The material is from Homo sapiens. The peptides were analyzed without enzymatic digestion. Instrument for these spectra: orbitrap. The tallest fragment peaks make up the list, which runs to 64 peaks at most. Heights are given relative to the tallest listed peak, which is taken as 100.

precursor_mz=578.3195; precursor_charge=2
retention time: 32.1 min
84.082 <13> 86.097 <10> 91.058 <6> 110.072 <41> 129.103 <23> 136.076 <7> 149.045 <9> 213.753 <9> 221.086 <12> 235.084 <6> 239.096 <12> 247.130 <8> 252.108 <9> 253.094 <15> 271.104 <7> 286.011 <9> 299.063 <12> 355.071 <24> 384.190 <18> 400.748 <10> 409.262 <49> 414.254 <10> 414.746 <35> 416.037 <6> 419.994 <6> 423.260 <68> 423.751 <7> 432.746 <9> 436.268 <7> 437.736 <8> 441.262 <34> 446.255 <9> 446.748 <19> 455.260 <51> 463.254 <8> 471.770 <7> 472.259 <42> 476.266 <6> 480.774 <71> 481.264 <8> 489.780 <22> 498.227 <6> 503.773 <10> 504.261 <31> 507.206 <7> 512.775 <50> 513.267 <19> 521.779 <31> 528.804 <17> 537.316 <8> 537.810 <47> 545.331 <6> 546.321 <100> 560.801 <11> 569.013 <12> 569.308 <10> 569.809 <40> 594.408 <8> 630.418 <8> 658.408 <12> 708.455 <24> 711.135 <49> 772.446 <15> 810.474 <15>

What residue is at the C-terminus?
L/I, that is, leucine or isoleucine.

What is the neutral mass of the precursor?
1154.624 Da, found by subtracting 1.00728 from the m/z and multiplying the difference by 2.

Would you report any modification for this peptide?
Yes: oxidation on M3.

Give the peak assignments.
247.130 y2 +DL, 384.190 y3 +H, 498.227 y4 +N, 545.331 b4, 658.408 b5 +I, 772.446 b6 +N, 455.260 b7(2+) +H, 512.775 b8(2+) +D, 594.408 b5-CH4SO, 708.455 b6-CH4SO, 446.255 b7-H2O(2+), 446.748 b7-NH3(2+), 503.773 b8-H2O(2+), 504.261 b8-NH3(2+), 630.418 a5, 546.321 parent-CH4SO(2+), 569.308 parent-H2O(2+), 569.809 parent-NH3(2+), 84.082 imm K-NH3, 86.097 imm L/I, 110.072 imm H

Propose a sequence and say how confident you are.
  RLM(ox)KINHDL 95%

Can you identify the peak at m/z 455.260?
The peak at m/z 455.260 comes from b7(2+), that is, the first 7 residues (RLMKINH), charge 2+.